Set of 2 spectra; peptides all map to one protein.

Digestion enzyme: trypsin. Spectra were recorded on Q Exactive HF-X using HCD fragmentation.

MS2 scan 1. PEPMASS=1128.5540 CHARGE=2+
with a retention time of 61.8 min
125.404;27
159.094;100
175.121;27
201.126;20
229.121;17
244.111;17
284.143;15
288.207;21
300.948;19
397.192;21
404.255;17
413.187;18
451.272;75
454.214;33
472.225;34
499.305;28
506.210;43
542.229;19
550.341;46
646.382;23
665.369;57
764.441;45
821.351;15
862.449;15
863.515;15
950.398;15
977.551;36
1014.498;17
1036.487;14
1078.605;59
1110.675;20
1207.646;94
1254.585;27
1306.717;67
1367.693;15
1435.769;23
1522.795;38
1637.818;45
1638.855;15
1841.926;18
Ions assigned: 159.094 immonium W | 1207.646 y10 | 451.272 y3 | 1306.717 y11 | 1078.605 y9 | 665.369 y5 | 550.341 y4 | 764.441 y6 | 1637.818 y14 | 506.210 int(WGFD) | 1522.795 y13 | 977.551 y8 | 472.225 b4 | 454.214 b4-H2O | 175.121 y1 | 1435.769 y12 | 397.192 b3-H2O | 288.207 y2 | 201.126 a2 | 1841.926 y16 | 229.121 b2 | 244.111 int(WG) | 1014.498 y17++ | 950.398 b8 | 863.515 y7 | 821.351 b7
Shortlist:
- EVWGFDSEVETNVVDVYIR 90%

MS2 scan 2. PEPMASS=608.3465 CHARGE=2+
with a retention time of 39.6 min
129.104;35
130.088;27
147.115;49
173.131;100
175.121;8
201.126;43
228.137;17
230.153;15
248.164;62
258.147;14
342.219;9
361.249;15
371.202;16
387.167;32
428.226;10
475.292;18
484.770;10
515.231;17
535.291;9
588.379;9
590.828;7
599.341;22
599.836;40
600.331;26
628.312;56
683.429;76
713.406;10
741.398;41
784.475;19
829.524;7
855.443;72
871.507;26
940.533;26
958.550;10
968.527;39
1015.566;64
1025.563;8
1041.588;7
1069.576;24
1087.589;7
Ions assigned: 855.443 b7 | 248.164 y2 | 628.312 b5 | 147.115 y1 | 741.398 b6 | 599.836 p-NH3++ | 968.527 b8 | 129.104 y1-H2O | 387.167 b3 | 130.088 y1-NH3 | 940.533 a8 | 1069.576 b9 | 599.341 p-H2O++ | 475.292 y4 | 228.137 int(IN) | 515.231 b4 | 371.202 b6++ | 361.249 y3 | 230.153 y2-H2O | 713.406 a6 | 484.770 b8++ | 428.226 b7++ | 535.291 b9++ | 588.379 y5 | 829.524 y7 | 1041.588 a9
Shortlist:
- RDDQIINLTK 99%

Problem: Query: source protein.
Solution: Response regulator transcription factor (KII88_01645, A0AB35FXG9, Leuconostoc gelidum).

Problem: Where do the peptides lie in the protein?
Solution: RDDQIINLTK (149-158), EVWGFDSEVETNVVDVYIR (183-201).

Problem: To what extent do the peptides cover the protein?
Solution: They cover 13% of the protein, 29 of its 229 residues.